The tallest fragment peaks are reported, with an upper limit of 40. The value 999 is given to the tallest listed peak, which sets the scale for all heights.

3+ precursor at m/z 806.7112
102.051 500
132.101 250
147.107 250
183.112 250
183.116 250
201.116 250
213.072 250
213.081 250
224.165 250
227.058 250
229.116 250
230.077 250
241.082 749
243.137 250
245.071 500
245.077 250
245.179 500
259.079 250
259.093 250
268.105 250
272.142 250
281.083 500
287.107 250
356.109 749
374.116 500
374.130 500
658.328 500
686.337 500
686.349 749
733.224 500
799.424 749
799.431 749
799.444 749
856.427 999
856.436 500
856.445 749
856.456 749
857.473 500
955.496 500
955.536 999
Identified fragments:
y1: 132.101
b6: 686.337
b7: 799.424
b8: 856.445
Ranking:
* KIEEDALGVGSGGGGGGDDEEEDLL [60%]
* something else [40%]

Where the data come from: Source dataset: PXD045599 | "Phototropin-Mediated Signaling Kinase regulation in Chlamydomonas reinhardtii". In terms of species, the sample is from Chlamydomonas reinhardtii. The digesting enzyme was trypsin. Measured on TripleTOF 5600.